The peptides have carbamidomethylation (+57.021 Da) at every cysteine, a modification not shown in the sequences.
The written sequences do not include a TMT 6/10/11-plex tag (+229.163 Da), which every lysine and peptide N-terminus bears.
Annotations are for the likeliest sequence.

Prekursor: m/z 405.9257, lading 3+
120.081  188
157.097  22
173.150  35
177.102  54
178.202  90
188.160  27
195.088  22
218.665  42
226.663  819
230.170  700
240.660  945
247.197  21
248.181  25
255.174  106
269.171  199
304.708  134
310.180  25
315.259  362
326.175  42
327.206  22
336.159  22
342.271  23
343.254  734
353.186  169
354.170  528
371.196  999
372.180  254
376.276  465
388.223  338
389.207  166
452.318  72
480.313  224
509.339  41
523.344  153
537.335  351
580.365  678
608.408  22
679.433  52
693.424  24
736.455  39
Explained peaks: 376.276 = y1+ | 523.344 = y2+ | 580.365 = y3+ | 679.433 = y4+ | 736.455 = y5+ | 343.254 = b1+ | 480.313 = b2+ | 240.660 = b2++ | 537.335 = b3+ | 269.171 = b3++ | 693.424 = b5+ | 315.259 = a1+ | 452.318 = a2+ | 509.339 = a3+ | 157.097 = int GV | 195.088 = int HG | 120.081 = immonium F | 230.170 = tag ion
Call: IHGVGFK
How sure: high, 99%
Formula: C52[13C]8H96N12[15N]2O12
Precursor error: +0.9 ppm
Share of listed intensity explained: 57%
Backbone bonds with an ion: 6 of 6
Protein's organism: Mus musculus
Stretches of unproven order: none

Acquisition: The sample analysed here came from Mus musculus. Recorded for this sample: run type: fraction series; material: liver; genotype: Hlcs floxed; time: 24 h fasted; tmt mix: eGFP-injected control and iCre-injected Hlcs liver knockout; fraction: 24. Enzyme: trypsin. The peptide ions were fragmented by HCD; the mass spectrometer was Orbitrap Fusion Lumos.